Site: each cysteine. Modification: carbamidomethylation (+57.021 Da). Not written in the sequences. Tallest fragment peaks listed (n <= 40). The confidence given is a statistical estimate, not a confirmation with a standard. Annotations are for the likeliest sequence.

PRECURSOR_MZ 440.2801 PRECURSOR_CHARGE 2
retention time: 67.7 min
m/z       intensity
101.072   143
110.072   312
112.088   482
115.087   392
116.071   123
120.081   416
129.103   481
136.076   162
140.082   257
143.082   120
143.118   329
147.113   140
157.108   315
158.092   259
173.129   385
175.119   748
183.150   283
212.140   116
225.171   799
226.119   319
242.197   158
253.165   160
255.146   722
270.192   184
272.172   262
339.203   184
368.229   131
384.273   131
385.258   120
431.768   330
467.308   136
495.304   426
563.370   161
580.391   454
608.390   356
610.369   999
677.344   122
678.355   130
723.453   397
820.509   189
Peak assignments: 175.12 (y1), 272.17 (y2), 385.26 (y3), 610.37 (y5), 723.45 (y6), 270.19 (b2), 495.30 (b4), 608.39 (b5), 157.11 (y1-H2O), 158.09 (y1-NH3), 255.15 (y2-NH3), 368.23 (y3-NH3), 253.17 (b2-NH3), 242.20 (a2), 467.31 (a4), 580.39 (a5), 431.77 (precursor-NH3^2), 226.12 (int PQ), 339.20 (int LPQ), 101.07 (Q immonium), 112.09 (R-NH3 immonium)
Best candidate: RLPQLPR (99%)
Molecular formula: C39H70N14O9 | Calculated monoisotopic mass: 878.5450 Da | Mass error: +0.7 ppm | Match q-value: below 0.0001 | Protein match: NMT1/THI5-like protein (L490_0930, A0ABR4RGM3) | Observed mass: 878.546 Da | Order not fixed by the main ion series: P3-Q4

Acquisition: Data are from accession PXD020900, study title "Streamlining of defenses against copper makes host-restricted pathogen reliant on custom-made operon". Material from Bordetella bronchiseptica was analysed. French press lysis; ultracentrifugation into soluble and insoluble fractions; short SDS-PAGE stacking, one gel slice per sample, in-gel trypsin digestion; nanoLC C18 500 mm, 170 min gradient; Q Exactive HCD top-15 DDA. Conditions of this sample: material: cells; medium: Stainer-Scholte medium. Digest: trypsin. Instrument: Q Exactive.